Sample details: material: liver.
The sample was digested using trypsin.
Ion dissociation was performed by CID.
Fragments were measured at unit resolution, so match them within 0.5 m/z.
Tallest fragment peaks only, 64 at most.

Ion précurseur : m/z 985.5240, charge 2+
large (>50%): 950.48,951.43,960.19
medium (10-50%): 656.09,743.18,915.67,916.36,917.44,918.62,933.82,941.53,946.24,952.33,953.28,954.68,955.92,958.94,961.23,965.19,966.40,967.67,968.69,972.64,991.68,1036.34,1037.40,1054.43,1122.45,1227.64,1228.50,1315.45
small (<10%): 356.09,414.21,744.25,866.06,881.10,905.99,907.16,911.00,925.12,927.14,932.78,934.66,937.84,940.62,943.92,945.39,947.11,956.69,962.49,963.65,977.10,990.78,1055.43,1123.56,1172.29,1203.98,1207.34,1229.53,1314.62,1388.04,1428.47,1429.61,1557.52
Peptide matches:
1. (+57.02)-INAWNSPTLPIYEPGLK, probability 0.40
2. something unlisted, probability 0.60
Precursor neutral mass: 1969.033 Da
Explained peaks: 414.21 [y4], 916.36 [y8], 1227.64 [y11], 1314.62 [y12], 1428.47 [y13], 356.09 [b3], 656.09 [b5], 743.18 [b6], 941.53 [b8], 1054.43 [b9], 1036.34 [b9-H2O], 1037.40 [b9-NH3], 744.25 [b6 13C], 1055.43 [b9 13C], 1429.61 [y13 13C]